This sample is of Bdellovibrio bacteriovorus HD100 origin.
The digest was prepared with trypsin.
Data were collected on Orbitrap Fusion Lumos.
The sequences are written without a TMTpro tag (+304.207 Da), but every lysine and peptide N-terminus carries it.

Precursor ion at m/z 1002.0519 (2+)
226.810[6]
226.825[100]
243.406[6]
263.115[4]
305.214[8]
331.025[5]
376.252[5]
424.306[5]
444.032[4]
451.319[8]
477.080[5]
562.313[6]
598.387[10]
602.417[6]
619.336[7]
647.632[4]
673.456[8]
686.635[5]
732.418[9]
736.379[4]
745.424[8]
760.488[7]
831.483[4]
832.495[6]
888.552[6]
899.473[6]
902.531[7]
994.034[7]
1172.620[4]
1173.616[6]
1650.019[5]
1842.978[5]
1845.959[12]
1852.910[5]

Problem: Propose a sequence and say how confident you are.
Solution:
* EQGLVATTGEDFK: 99%

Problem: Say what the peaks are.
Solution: 305.214 (whole tag), 451.319 (y1), 562.313 (b2), 598.387 (y2), 619.336 (b3), 732.418 (b4), 831.483 (b5), 899.473 (y5), 902.531 (b6), 1172.620 (y8), 1173.616 (y8 iso1)

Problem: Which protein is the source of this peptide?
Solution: Arginine N-succinyltransferase (astA, Q6MRF7), residues 288 to 300.